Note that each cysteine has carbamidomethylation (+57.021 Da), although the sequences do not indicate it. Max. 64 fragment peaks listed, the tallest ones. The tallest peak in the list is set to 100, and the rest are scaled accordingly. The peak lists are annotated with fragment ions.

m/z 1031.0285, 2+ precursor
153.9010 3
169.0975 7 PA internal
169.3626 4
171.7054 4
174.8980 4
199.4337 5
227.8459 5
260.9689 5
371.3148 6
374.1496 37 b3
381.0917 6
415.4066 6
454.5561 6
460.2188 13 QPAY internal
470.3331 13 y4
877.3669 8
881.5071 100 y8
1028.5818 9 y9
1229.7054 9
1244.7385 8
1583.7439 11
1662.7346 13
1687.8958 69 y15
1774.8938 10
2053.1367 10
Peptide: NMQPAYQVTFPGQEPILK
Certainty: low
Observed mass: 2060.042 Da

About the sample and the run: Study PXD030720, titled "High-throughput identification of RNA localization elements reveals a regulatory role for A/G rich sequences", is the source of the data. Material from Mus musculus was analysed. The study identifies RNA sequence elements in mouse 3′ UTRs that direct transcripts to neurites, using a massively parallel reporter assay in neuronal cell lines. Proteins binding the identified localization elements were found by pull-down with desthiobiotinylated RNA probes from lysates of differentiated CAD or N2a cells, followed by LC-MS/MS. Experimental condition: material: RNA pull-down eluate from differentiated neuronal cell lysate; extract: desthiobiotinylated RNA affinity purification. The digest was prepared with trypsin. Recorded on Q Exactive HF. The peak lists were processed by MaxQuant, which moves fragments of known charge to their 1+ m/z.